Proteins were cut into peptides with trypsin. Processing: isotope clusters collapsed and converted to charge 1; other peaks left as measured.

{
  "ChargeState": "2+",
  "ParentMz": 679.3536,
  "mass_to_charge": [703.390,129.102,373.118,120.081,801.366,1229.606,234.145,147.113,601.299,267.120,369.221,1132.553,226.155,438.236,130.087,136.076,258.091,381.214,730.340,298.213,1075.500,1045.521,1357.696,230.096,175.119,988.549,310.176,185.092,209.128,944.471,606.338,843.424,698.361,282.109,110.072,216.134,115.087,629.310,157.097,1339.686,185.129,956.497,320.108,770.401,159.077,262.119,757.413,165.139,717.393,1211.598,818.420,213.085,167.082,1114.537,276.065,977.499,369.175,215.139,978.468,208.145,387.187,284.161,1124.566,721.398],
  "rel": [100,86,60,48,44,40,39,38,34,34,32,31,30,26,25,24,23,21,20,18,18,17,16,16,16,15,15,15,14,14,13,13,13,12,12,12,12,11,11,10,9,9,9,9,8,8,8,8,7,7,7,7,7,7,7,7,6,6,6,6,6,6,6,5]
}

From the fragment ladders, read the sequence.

Precursor m/z = 679.3536, charge = 2+, neutral mass = 1356.693 Da.

y ladder, read from the C-terminal end, beginning with water plus a proton (19.018):
y1 147.113: +128.095 = K
y2 234.145: +87.032 = S
y3 381.214: +147.069 = F
y4 438.236: +57.022 = G
y5 601.299: +163.063 = Y
y6 730.340: +129.041 = E
y7 843.424: +113.084 = L/I
y8 944.471: +101.047 = T
y9 1045.521: +101.050 = T
y10 1132.553: +87.032 = S
y11 1229.606: +97.053 = P
Whole peptide (MH+) minus the last y ion: 128.09 = K

b series read N-terminus first; origin at a proton (1.007):
b2 226.155: +225.148 = a gap, perhaps K + P
b(n) 757.413: +531.258 = a gap that this step does not resolve
b(n) 977.499: +220.086 = a gap, perhaps G + Y
b(n) 1124.566: +147.067 = F
b(n) 1211.598: +87.032 = S
Last b -> MH+ - H2O (whole peptide): 128.09 = K

Match = KPSTTLEYGFSK, mass (calc.) = 1356.693 Da. The mass differences alone cannot distinguish L from I.

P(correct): 0.99
Explained peaks:
* 120.081 = Imm-F
* 129.102 = y1-H2O
* 130.087 = y1-NH3
* 136.076 = Imm-Y
* 147.113 = y1
* 208.145 = b2-H2O
* 209.128 = b2-NH3
* 216.134 = y2-H2O
* 226.155 = b2
* 234.145 = y2
* 381.214 = y3
* 387.187 = internal PSTT
* 438.236 = y4
* 601.299 = y5
* 629.310 = internal PSTTLE
* 730.340 = y6
* 757.413 = b7
* 843.424 = y7
* 944.471 = y8
* 977.499 = b9
* 1045.521 = y9
* 1114.537 = y10-H2O
* 1124.566 = b10
* 1132.553 = y10
* 1211.598 = b11
* 1229.606 = y11
* 1357.696 = p